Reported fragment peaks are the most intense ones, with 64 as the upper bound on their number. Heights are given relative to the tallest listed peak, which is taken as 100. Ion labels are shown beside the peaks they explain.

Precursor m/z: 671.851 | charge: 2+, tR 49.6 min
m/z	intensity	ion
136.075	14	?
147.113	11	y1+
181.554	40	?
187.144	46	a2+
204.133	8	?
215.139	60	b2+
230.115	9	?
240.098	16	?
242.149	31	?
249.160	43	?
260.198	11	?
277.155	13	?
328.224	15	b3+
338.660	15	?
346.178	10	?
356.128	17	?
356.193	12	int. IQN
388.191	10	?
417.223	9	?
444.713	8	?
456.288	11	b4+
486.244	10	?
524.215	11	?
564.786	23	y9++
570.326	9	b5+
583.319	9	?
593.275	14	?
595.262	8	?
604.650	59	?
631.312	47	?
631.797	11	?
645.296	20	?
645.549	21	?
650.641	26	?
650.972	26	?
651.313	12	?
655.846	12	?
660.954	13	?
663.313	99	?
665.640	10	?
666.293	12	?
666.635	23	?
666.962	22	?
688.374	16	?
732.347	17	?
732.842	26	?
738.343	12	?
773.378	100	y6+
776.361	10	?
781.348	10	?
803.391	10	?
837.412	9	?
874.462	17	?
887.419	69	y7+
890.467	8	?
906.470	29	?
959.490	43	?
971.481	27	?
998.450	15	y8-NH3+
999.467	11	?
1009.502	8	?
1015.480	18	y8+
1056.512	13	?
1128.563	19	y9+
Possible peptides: {"TIIQNPTD(cam)QQK": 0.50, "TIIQNPTDQQK(cam)": 0.15}
Measured neutral mass: 1341.687 Da

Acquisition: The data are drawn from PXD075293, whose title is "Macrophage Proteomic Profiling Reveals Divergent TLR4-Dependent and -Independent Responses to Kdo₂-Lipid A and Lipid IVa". Sample: Mus musculus. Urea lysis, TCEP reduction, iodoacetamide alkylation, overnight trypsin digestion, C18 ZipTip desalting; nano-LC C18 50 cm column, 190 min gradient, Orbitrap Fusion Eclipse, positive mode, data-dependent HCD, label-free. The protein sample was treated with trypsin for digestion. MS2 fragmentation method: HCD.